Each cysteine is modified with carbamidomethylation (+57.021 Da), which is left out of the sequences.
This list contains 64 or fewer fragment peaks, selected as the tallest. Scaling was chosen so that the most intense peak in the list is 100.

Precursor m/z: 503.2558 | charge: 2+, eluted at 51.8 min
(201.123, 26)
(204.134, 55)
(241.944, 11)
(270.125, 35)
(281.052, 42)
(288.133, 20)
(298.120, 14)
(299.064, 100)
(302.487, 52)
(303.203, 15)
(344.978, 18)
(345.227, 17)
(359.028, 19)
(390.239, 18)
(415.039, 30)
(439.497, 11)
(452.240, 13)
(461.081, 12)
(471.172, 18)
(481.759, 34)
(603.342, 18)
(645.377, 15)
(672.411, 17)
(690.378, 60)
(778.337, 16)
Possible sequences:
1) EWSVNSVGK: 0.99
Mods: none; Precursor mass error: +4.3 ppm; Backbone bonds with an ion: 5 of 8; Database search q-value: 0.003; Protein match: Serotransferrin (TF, P02787); Location: 376-384; Taxon: Homo sapiens; Measured neutral mass: 1004.497 Da
Identified fragments: 690.38 (y7), 204.13 (y2), 288.13 (a2), 390.24 (y4), 603.34 (y6), 303.20 (y3), 298.12 (b2-H2O)

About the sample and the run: Material from Homo sapiens was analysed. Experimental condition: method: label-free LC-MS/MS, Q Exactive HF-X. Proteins were digested with trypsin. The fragments were produced by HCD.